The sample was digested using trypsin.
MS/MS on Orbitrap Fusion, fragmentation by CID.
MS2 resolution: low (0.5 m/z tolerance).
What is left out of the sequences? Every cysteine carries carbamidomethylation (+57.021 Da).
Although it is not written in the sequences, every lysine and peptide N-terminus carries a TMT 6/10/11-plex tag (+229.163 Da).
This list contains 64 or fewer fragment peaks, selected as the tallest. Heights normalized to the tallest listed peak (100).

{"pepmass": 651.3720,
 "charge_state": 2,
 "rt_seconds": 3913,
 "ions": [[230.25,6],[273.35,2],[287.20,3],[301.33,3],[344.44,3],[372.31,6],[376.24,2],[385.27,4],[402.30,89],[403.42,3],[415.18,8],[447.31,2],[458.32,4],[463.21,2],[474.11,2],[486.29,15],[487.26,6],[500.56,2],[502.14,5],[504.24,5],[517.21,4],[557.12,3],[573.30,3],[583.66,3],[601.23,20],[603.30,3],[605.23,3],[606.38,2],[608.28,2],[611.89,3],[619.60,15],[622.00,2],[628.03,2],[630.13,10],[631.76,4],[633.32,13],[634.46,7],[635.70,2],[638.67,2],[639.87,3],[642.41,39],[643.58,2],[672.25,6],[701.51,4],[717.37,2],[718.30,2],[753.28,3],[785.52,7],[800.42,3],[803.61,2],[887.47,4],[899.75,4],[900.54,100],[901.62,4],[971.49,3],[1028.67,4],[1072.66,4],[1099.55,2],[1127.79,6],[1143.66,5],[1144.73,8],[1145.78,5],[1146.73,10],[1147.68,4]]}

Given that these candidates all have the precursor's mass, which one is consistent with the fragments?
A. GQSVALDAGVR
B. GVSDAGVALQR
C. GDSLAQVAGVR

Candidate A, GQSVALDAGVR.

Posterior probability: 99%
Peak assignments:
m/z 287.20: b1
m/z 385.27: y4-NH3
m/z 402.30: y4
m/z 403.42: y4 M+1
m/z 415.18: b2
m/z 474.11: a3
m/z 502.14: b3
m/z 517.21: y5
m/z 573.30: a4
m/z 601.23: b4
m/z 630.13: y6
m/z 642.41: parent-H2O^2
m/z 672.25: b5
m/z 701.51: y7
m/z 785.52: b6
m/z 800.42: y8
m/z 887.47: y9
m/z 900.54: b7
m/z 901.62: b7 M+1
m/z 971.49: b8
m/z 1028.67: b9
m/z 1127.79: b10